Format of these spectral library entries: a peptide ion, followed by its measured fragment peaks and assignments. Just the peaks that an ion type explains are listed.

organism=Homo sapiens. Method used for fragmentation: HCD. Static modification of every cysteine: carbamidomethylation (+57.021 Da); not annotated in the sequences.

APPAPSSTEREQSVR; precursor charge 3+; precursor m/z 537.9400
141.103 50 a2
158.093 1 y1-NH3
169.098 25 b2
175.120 16 y1
185.092 2 int PS
195.114 3 int PP
266.150 7 b3
274.189 3 y2
309.194 1 a4
337.188 4 b4
361.220 2 y3
387.717 2 y6^2
489.282 10 y4
514.267 6 y14^3
589.798 2 y10^2
600.313 2 y5-H2O
618.323 4 y5
629.809 6 y11-NH3^2
638.322 24 y11^2
665.330 2 y12-NH3^2
673.840 7 y12^2
713.360 6 y13-H2O^2
722.367 100 y13^2
757.404 1 y6-NH3
774.433 4 y6
1074.522 3 y9-NH3
1258.615 3 y11-NH3
Est. probability: 0.90